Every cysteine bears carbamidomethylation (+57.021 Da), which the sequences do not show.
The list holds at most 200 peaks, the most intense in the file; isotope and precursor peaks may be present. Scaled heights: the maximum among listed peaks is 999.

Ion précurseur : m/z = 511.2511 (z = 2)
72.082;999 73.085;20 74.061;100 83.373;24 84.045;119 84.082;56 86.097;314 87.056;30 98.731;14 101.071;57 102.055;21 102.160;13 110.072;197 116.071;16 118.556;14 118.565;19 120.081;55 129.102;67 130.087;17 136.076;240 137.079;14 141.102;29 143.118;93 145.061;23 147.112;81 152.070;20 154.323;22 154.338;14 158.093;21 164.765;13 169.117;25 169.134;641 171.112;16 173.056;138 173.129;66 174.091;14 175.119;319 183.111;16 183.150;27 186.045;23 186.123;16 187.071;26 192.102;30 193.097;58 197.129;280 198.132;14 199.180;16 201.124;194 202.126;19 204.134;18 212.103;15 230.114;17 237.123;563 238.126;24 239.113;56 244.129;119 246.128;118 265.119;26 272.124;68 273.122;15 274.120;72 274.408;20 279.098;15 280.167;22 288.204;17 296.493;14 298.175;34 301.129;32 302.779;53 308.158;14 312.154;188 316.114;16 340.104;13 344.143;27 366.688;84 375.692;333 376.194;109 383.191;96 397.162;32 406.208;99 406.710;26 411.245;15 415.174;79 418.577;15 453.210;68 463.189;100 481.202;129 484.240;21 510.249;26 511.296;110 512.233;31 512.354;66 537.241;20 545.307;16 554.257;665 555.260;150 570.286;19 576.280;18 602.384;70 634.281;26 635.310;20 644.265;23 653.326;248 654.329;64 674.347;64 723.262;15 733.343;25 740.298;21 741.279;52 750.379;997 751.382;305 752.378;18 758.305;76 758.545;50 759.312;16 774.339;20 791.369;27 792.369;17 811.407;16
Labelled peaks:
- imm. V, 72.082
- imm. V M+1, 73.085
- imm. T, 74.061
- imm. Y, 136.076
- imm. Y M+1, 137.079
- a2, 145.061
- y1-NH3, 158.093
- internal VP-CO, 169.134
- b2, 173.056
- internal VT-CO, 173.129
- y1, 175.119
- internal VT-H2O, 183.111
- internal VP, 197.129
- internal VP M+1, 198.132
- internal VT, 201.124
- internal VT M+1, 202.126
- internal TY-CO, 237.123
- internal TY-CO M+1, 238.126
- a3, 244.129
- internal TY, 265.119
- b3, 272.124
- y2-NH3, 273.122
- internal YD, 279.098
- internal PVT-H2O, 280.167
- internal PVT, 298.175
- y6-H2O^2+, 366.688
- y6^2+, 375.692
- y6^2+ M+1, 376.194
- y3, 453.210
- y4, 554.257
- y4 M+1, 555.260
- y5-H2O, 635.310
- y5, 653.326
- y5 M+1, 654.329
- y6, 750.379
- y6 M+1, 751.382
- y6 M+2, 752.378
Likeliest peptide: DGVPVTYDR
Assignment confidence: near certain, 99%
Calculated monoisotopic mass: 1020.4876 Da; Precursor error: +0.0 ppm; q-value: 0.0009; Protein match: EG:100G10.7 protein (Spg7, O76867); Taxon: Drosophila melanogaster; Observed mass: 1020.488 Da; Order not fixed by the main ion series: D1-G2, Y7-D8

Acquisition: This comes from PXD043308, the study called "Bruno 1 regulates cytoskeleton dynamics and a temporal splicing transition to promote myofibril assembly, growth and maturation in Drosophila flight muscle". Derived from Drosophila melanogaster. The sample: material: flight muscle. Digestion of the proteins employed trypsin. How were the spectra acquired? On Q Exactive HF, using HCD.